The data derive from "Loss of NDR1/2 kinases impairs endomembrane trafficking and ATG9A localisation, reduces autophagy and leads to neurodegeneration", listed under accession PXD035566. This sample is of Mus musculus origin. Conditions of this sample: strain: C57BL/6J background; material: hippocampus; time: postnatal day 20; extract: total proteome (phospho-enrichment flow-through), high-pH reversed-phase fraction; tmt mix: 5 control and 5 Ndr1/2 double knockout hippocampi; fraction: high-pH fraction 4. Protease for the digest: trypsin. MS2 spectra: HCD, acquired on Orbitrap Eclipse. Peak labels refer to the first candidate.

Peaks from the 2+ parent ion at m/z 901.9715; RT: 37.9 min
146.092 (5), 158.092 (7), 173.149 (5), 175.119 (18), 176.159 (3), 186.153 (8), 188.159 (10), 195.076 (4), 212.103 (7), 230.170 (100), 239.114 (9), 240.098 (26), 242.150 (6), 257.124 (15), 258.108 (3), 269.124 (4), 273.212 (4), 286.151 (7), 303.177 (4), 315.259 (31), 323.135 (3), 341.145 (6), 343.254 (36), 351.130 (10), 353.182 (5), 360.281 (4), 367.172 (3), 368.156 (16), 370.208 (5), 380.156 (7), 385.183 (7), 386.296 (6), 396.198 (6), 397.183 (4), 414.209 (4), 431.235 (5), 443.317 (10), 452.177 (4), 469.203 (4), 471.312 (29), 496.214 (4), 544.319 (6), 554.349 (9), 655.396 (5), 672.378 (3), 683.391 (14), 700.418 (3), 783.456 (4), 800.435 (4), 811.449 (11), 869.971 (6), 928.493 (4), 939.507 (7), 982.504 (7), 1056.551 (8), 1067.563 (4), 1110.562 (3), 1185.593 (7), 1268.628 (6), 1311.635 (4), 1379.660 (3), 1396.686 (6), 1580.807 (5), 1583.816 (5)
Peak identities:
158.092 y1-NH3
175.119 y1
230.170 intact tag
286.151 y2-NH3
303.177 y2
315.259 a1
343.254 b1
370.208 int(QQL)
385.183 int(QQQ)
414.209 y3-NH3
431.235 y3
443.317 a2
471.312 b2
544.319 y4
554.349 b3-CH4SO
672.378 y5
683.391 b4-CH4SO
800.435 y6
811.449 b5-CH4SO
869.971 precursor-CH4SO(2+)
928.493 y7
939.507 b6-CH4SO
1056.551 y8
1067.563 b7-CH4SO
1185.593 y9
1268.628 y10-CH4SO
1396.686 y11-CH4SO
Likeliest peptide: [TMT6plex]-LQM[Oxidation]EQQQQLQQR
Posterior probability: 99%
Also possible: none in contention
Formula: C71[13C]4H128N23[15N]O25S
Monoisotopic mass: 1801.9308 Da
Mass error: -1.3 ppm
Share of listed intensity explained: 60%
Source protein: Mitochondrial import receptor subunit TOM22 homolog (Tomm22, Q9CPQ3)
Protein positions: 106-117
Species: Mus musculus
Stretches of unproven order: none